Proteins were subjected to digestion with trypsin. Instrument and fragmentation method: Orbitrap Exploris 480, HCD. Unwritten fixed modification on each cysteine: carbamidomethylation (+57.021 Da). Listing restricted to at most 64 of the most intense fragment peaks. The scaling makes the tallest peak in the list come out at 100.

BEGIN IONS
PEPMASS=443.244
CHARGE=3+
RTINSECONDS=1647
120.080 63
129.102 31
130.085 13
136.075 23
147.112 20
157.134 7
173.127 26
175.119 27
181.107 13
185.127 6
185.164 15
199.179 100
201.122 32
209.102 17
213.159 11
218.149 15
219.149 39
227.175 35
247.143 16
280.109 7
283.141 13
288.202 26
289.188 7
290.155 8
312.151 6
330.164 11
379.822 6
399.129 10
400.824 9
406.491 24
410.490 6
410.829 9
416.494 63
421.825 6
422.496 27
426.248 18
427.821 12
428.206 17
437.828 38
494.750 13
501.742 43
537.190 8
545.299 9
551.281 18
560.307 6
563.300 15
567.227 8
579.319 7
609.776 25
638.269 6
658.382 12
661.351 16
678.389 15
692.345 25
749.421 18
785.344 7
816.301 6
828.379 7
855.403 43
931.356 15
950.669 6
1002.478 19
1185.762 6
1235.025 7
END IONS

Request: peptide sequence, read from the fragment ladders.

A neutral mass of 1326.710 Da follows from the precursor at m/z 443.244 with charge 3+.

y ions read from the C-terminal end; the starting point is water plus a proton (19.018):
y1 147.112: +128.094 = K
y2 218.149: +71.037 = A
y3 289.188: +71.039 = A
y4 426.248: +137.060 = H
y5 563.300: +137.052 = H
y6 692.345: +129.045 = E
y7 855.403: +163.058 = Y
y8 1002.478: +147.075 = F
Whole peptide (MH+) minus the last y ion: 325.24 = an unread stretch

Result: [325.24]FYEHHAAK, incomplete where a mass is shown.

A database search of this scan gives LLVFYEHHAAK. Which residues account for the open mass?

325.24 = LLV (calculated 325.237)
Peptide mass: 1326.708 Da (calculated).

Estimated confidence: 99%
Ion assignments: 147.112 is y1; 218.149 is y2; 289.188 is y3; 426.248 is y4; 563.300 is y5; 692.345 is y6; 855.403 is y7; 428.206 is y7(2+); 1002.478 is y8; 501.742 is y8(2+); 551.281 is y9(2+); 227.175 is b2; 129.102 is y1-18; 130.085 is y1-17; 201.122 is y2-17; 199.179 is a2; 181.107 is int HA-28; 185.164 is int LV-28; 209.102 is int HA; 213.159 is int LV; 219.149 is int VF-28; 247.143 is int VF; 567.227 is int YEHH; 120.080 is F immonium; 136.075 is Y immonium